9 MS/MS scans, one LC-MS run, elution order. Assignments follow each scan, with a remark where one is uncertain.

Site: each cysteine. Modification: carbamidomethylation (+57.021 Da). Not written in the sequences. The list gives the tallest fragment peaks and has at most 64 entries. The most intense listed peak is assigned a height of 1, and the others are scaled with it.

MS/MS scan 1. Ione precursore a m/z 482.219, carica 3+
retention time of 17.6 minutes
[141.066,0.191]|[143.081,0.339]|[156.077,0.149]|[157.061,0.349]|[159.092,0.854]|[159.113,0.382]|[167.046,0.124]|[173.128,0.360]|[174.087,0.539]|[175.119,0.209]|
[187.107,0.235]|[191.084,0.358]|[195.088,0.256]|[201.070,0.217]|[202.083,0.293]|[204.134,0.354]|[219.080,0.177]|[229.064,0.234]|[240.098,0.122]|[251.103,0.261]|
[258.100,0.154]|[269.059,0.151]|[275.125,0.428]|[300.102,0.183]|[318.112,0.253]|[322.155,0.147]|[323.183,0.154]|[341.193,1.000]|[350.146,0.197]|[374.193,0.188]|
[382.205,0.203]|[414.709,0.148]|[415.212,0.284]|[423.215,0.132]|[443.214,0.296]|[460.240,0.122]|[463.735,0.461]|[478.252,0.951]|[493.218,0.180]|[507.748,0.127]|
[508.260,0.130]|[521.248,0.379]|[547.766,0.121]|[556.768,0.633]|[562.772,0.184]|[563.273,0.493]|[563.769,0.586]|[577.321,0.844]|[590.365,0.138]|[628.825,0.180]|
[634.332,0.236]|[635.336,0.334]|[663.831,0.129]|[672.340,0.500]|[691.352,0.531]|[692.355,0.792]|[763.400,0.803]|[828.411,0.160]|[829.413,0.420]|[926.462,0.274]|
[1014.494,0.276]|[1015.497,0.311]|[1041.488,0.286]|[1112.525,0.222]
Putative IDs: {"NSMADYWVHHGK": "99%"}
Intensity explained: 52%
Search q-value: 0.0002
Observed mass: 1443.635 Da
Fragment matches:
  341.193 y3
  478.252 y4
  159.092 Imm-W
  577.321 y5
  763.400 y6
  556.768 y9++
  174.087 a2
  463.735 y7++
  275.125 int HH
  521.248 y8++
  191.084 int SM-CO
  204.134 y2
  202.083 b2
  1041.488 y8
  926.462 y7
  195.088 int HG
  318.112 int MAD
  187.107 y2-NH3
  1112.525 y9
  201.070 int SM-H2O
  382.205 y6++
  374.193 int VHH
  219.080 int SM
  323.183 y3-H2O
  423.215 int WVH
  460.240 y4-H2O
  547.766 y9-H2O++

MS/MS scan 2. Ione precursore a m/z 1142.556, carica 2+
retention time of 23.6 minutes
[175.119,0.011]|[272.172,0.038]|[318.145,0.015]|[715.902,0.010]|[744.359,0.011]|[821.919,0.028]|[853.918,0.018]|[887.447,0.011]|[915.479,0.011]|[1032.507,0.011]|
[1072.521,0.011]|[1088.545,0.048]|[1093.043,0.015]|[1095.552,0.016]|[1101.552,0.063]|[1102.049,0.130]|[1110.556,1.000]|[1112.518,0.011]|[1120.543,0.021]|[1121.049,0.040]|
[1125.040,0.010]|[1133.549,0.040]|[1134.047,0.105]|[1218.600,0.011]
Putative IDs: {"FSTIETTLTHSSPM[Oxidation]SYGRPR": "60%", "something unlisted": "40%"}
Observed mass: 2283.097 Da
Fragment matches:
  1110.556 parent-CH4SO++
  1134.047 parent-NH3++
  1133.549 parent-H2O++
  272.172 y2
  821.919 y15-CH4SO++
  853.918 y15++
  318.145 b3-H2O
  915.479 y8-CH4SO
  175.119 y1
  744.359 y13-NH3++
  1218.600 b11

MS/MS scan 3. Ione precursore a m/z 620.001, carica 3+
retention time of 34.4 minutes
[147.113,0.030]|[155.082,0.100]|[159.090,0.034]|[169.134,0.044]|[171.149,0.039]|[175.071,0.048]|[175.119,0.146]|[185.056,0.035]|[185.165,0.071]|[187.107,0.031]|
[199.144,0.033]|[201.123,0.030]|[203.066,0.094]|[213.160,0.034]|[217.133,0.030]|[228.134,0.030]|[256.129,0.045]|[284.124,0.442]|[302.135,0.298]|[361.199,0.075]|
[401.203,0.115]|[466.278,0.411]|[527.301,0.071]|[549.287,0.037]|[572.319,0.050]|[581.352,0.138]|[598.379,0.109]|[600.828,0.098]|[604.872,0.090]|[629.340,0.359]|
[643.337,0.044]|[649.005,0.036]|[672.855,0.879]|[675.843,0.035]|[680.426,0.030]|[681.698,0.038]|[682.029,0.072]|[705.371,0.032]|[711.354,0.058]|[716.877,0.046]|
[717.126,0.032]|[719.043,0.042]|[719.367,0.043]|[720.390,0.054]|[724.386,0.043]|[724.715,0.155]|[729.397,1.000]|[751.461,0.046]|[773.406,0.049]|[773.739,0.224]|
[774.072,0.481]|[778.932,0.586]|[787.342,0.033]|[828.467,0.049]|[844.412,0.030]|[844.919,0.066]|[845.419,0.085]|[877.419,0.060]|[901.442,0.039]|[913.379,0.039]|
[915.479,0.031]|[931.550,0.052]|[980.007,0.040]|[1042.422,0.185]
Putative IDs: {"DSVVLSGGPDYAVPLGRR": "99%"}
Intensity explained: 68%
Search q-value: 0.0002
Observed mass: 1856.981 Da
Fragment matches:
  729.397 y14++
  672.855 y13++
  778.932 y15++
  284.124 b3-H2O
  466.278 y8++
  629.340 y12++
  302.135 b3
  175.119 y1
  581.352 y5-NH3
  401.203 b4
  598.379 y5
  155.082 int GP
  600.828 y11++
  203.066 b2
  185.165 int VL-CO
  720.390 y14-H2O++
  931.550 y8
  572.319 y10++
  828.467 y16++
  175.071 a2
  751.461 y7-NH3
  171.149 int VV-CO
  185.056 b2-H2O
  213.160 int VL
  199.144 int VV
  187.107 int SV
  201.123 int LS
  680.426 y6-NH3

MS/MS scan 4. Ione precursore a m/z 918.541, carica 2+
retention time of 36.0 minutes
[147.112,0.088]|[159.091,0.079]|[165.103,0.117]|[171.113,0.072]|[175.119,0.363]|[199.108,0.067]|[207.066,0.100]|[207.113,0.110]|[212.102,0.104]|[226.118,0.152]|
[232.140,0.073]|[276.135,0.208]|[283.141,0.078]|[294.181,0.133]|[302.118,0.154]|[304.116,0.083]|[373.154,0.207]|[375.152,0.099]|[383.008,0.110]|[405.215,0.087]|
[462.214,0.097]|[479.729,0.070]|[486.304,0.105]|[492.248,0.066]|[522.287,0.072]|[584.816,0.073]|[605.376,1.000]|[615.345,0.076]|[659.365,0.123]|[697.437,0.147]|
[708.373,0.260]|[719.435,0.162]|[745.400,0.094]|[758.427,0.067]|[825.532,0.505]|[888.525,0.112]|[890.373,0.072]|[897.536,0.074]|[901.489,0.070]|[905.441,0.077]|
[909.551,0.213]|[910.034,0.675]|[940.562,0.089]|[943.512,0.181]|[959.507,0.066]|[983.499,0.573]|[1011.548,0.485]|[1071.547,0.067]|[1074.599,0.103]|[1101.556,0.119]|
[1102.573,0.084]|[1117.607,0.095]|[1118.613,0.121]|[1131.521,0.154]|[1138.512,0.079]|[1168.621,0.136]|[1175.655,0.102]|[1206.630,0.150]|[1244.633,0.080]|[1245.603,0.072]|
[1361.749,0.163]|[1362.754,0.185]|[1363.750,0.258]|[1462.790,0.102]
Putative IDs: {"LGVELDLRDKPVGLGVR": "90%"}
Intensity explained: 34%
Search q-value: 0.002
Observed mass: 1835.067 Da
Fragment matches:
  605.376 y11++
  910.034 parent-NH3++
  825.532 y8
  1011.548 b9
  175.119 y1
  719.435 y13++
  697.437 y7
  940.562 y9
  171.113 b2

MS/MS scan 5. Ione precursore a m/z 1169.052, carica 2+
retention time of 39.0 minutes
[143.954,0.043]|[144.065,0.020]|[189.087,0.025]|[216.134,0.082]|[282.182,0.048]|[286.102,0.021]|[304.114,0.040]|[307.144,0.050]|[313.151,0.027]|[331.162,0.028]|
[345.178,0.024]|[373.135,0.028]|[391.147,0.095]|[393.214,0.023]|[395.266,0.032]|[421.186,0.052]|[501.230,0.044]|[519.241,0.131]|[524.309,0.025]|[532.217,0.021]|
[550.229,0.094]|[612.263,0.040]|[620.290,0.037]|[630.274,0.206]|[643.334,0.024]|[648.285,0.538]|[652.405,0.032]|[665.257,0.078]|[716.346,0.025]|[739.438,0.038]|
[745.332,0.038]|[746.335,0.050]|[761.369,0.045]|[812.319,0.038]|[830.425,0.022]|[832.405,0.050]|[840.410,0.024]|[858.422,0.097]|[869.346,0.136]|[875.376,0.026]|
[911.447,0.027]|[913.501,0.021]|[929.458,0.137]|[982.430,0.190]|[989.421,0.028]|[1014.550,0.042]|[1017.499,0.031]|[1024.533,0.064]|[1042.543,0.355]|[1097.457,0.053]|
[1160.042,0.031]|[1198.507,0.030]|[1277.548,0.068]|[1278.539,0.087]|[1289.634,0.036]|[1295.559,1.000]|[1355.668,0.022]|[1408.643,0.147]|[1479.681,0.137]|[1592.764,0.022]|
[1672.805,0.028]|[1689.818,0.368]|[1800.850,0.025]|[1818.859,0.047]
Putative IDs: {"TSDSKEPIAIPTDLGFDENCK": "99%"}
Intensity explained: 90%
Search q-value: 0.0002
Observed mass: 2336.089 Da
Fragment matches:
  1295.559 y11
  648.285 b6
  1689.818 y15
  1042.543 b10
  630.274 b6-H2O
  982.430 y8
  1408.643 y12
  1479.681 y13
  929.458 b9
  869.346 y7
  519.241 b5
  858.422 b8
  391.147 b4
  550.229 y4
  1278.539 y11-NH3
  216.134 int SK
  665.257 y5
  1277.548 y11-H2O
  1024.533 b10-H2O
  1097.457 y9
  421.186 y3
  307.144 y2
  282.182 int PIA
  1818.859 y16
  501.230 b5-H2O
  1014.550 a10
  304.114 b3
  812.319 y6
  745.332 b7
  620.290 a6
  395.266 int PIAI
  1017.499 y18++
  1160.042 parent-H2O++
  1198.507 y10
  331.162 int DSK
  373.135 b4-H2O
  313.151 int DSK-H2O
  911.447 b9-H2O
  189.087 b2
  1800.850 y16-H2O
  840.410 b8-H2O
  345.178 int SKE
  1355.668 b13
  1592.764 y14
  830.425 a8
  532.217 y4-H2O
  286.102 b3-H2O

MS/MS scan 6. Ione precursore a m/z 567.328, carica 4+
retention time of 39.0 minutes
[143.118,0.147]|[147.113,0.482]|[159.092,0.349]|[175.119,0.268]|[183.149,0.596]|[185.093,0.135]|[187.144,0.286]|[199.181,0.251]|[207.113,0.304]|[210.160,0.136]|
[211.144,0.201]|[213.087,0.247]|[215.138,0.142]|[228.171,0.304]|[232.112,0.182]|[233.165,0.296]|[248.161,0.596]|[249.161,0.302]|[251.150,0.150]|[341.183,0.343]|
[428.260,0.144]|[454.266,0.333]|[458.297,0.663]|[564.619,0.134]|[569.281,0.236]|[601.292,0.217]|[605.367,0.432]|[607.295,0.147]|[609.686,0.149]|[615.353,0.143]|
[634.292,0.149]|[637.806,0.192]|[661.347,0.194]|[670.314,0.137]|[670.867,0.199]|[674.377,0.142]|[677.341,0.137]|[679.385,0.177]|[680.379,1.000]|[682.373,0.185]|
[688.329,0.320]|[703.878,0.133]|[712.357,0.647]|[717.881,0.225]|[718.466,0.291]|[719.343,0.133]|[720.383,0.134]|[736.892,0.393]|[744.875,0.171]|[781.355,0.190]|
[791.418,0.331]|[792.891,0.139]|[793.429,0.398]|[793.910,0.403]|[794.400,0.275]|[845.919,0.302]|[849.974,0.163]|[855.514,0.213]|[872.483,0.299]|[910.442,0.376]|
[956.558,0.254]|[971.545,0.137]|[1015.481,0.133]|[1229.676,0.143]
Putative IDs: {"KVPDKLLDQSSVTHLFPITK": "99%"}
Intensity explained: 42%
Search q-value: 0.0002
Observed mass: 2265.283 Da
Fragment matches:
  680.379 y18+++
  458.297 y4
  248.161 y2
  147.113 y1
  605.367 y5
  793.429 y14++
  736.892 y13++
  341.183 int PDK
  454.266 int PDKL
  228.171 b2
  956.558 y8
  855.514 y7
  211.144 b2-NH3
  670.867 y12-NH3++
  682.373 int PDKLLD
  679.385 y12++
  849.974 y15++
  609.686 y16+++
  428.260 y7++
  615.353 y11++
  1229.676 y11
  971.545 y17++
  210.160 b2-H2O

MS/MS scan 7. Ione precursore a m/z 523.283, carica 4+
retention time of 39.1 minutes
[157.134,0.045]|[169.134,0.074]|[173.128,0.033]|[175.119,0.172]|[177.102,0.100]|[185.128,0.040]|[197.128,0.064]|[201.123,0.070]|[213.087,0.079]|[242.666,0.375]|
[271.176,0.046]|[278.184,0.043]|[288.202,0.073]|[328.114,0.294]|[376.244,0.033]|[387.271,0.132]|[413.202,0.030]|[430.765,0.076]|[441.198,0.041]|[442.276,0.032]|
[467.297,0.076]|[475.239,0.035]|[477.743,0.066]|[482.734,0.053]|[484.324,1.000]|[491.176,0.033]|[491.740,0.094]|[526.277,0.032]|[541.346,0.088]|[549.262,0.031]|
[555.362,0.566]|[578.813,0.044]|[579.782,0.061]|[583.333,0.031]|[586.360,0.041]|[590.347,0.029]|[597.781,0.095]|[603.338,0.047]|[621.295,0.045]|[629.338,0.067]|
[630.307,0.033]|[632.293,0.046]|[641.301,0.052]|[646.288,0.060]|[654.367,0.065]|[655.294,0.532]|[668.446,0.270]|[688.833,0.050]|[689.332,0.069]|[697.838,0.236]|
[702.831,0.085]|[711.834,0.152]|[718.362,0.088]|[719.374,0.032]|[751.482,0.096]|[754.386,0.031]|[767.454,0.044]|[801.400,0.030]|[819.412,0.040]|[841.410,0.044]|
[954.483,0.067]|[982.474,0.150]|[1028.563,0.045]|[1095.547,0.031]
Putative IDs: {"RGNFKDTYPDDLLAPVLR": "99%"}
Intensity explained: 74%
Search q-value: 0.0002
Observed mass: 2089.103 Da
Fragment matches:
  484.324 y4
  555.362 y5
  655.294 b11++
  242.666 y4++
  328.114 int PDD
  668.446 y6
  175.119 y1
  711.834 b12++
  982.474 b8
  387.271 y3
  597.781 b10++
  491.740 b8++
  718.362 b6
  702.831 b12-H2O++
  213.087 int PD
  467.297 y4-NH3
  169.134 int PV-CO
  288.202 y2
  954.483 a8
  197.128 int PV
  646.288 b11-H2O++
  482.734 b8-H2O++
  603.338 b5
  271.176 y2-NH3
  157.134 int LA-CO
  278.184 y5++
  441.198 int PDDL
  819.412 b7
  185.128 int LA
  475.239 b4
  491.176 int YPDD
  801.400 b7-H2O

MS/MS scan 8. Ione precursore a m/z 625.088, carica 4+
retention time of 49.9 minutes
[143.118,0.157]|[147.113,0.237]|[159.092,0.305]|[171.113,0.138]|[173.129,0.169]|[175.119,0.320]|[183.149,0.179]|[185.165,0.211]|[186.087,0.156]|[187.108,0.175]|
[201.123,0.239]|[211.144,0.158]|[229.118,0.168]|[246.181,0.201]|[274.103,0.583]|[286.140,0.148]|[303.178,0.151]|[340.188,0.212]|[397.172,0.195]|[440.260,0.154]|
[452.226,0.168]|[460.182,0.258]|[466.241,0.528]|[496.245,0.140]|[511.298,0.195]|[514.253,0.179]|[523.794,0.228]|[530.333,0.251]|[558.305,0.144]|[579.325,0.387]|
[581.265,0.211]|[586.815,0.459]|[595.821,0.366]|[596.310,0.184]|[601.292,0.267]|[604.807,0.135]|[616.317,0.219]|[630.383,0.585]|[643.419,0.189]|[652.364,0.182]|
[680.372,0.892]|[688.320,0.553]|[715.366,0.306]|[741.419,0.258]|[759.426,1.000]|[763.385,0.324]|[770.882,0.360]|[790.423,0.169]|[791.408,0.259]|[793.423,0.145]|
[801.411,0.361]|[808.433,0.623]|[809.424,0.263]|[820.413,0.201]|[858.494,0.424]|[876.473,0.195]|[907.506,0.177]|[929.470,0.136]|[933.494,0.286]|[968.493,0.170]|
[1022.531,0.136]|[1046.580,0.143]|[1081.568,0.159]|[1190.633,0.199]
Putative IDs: {"IHDHLFIGLSGLATDVQTLYQR": "99%"}
Intensity explained: 37%
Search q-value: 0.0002
Observed mass: 2496.323 Da
Fragment matches:
  680.372 y5
  808.433 y6
  466.241 y3
  586.815 b11-H2O++
  579.325 y4
  595.821 b11++
  763.385 b6
  175.119 y1
  933.494 b8
  791.408 y6-NH3
  523.794 b9++
  616.317 b5
  1190.633 b11
  876.473 b7
  652.364 b12++
  907.506 y7
  790.423 y6-H2O
  303.178 y2
  558.305 b10-H2O++
  1046.580 b9
  1022.531 y8

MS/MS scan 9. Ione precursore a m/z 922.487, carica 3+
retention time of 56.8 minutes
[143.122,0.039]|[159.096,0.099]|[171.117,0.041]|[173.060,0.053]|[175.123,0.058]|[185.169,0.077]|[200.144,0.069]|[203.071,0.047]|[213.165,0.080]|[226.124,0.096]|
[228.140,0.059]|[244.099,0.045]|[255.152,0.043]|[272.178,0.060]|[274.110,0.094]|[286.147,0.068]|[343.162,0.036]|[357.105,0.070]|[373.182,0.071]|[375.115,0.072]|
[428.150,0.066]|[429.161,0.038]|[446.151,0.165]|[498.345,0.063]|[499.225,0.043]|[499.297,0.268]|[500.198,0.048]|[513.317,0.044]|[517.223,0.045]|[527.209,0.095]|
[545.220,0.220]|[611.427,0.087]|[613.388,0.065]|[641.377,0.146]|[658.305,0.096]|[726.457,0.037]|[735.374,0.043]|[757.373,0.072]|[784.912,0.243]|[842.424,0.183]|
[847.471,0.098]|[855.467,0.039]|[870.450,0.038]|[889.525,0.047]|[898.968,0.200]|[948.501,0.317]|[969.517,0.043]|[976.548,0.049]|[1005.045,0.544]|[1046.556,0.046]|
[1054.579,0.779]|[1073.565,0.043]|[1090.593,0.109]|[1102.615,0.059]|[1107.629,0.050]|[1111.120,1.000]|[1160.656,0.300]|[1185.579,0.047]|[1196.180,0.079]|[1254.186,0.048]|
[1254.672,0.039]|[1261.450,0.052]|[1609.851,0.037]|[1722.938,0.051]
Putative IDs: {"GDSDAVIVIVLDVTNRENQLDQVPR": "99%"}
Intensity explained: 67%
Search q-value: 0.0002
Observed mass: 2764.439 Da
Fragment matches:
  1111.120 y19++
  1054.579 y18++
  1005.045 y17++
  948.501 y16++
  1160.656 y20++
  499.297 y4
  784.912 y13++
  545.220 b6
  898.968 b17++
  842.424 y14++
  446.151 b5
  658.305 b7
  527.209 b6-H2O
  1196.180 y21++
  757.373 b8
  375.115 b4
  357.105 b4-H2O
  1102.615 y19-NH3++
  517.223 a6
  735.374 y12++
  969.517 b10
  855.467 y7
  870.450 b9
  343.162 int DQV

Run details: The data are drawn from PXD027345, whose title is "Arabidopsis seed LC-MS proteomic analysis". The sample derives from Arabidopsis thaliana. Experimental condition: strain: Columbia-0; material: germinating seeds; genotype: wild type; extract: total protein, chloroform/methanol precipitation, tryptic digest. The proteins underwent trypsin digestion. Instrument and fragmentation method: Q Exactive HF, HCD.